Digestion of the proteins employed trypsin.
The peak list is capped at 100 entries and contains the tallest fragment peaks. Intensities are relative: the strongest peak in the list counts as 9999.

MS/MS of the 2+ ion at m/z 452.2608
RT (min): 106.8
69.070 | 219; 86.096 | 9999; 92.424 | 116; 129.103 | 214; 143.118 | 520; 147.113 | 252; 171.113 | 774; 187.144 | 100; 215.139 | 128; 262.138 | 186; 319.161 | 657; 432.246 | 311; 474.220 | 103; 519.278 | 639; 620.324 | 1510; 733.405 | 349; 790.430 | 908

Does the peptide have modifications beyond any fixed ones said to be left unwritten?
Negative.

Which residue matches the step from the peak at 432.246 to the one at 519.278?
The gap equals 87.032 and corresponds to serine (S), which has a residue mass of 87.032.

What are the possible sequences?
LGITSLGDK
Reliability: 0.99

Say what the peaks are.
y1 +K 147.113
y2 +D 262.138
y3 +G 319.161
y4 +L 432.246
y5 +S 519.278
y6 +T 620.324
y7 +I 733.405
y8 +G 790.430
b2 +LG 171.113
y1-H2O 129.103
a2 143.118
internal IT-CO 187.144
internal IT 215.139
imm(L/I) 86.096

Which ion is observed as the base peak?
m/z 86.096 corresponds to imm(L/I), i.e. the immonium ion of leucine or isoleucine.

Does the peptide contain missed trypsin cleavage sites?
Count: 0.